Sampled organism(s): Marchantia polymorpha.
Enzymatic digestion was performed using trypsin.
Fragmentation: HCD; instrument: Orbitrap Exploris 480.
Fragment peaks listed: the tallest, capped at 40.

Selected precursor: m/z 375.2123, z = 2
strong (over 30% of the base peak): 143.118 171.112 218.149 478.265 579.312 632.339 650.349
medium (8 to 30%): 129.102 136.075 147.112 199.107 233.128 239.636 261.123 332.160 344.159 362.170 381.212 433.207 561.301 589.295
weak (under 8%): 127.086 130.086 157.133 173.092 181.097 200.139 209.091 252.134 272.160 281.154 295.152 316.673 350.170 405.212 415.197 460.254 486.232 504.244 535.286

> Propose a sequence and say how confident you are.
VATPYAK (very high)

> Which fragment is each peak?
[(147.112, "y1"), (218.149, "y2"), (381.212, "y3"), (478.265, "y4"), (239.636, "y4^2+"), (579.312, "y5"), (650.349, "y6"), (171.112, "b2"), (272.160, "b3"), (129.102, "y1-H2O"), (130.086, "y1-NH3"), (200.139, "y2-H2O"), (460.254, "y4-H2O"), (561.301, "y5-H2O"), (281.154, "y5-H2O^2+"), (632.339, "y6-H2O"), (316.673, "y6-H2O^2+"), (143.118, "a2"), (173.092, "int AT"), (181.097, "int TP-H2O"), (199.107, "int TP"), (233.128, "int PY-CO"), (261.123, "int PY"), (332.160, "int PYA"), (344.159, "int TPY-H2O"), (362.170, "int TPY"), (433.207, "int ATPY"), (136.075, "Y immonium")]

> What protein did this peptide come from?
Dihydrolipoamide acetyltransferase component of pyruvate dehydrogenase complex (AXG93_2190s1000, A0A176WGC8), residues 215 to 221 (shared; other genes: 1).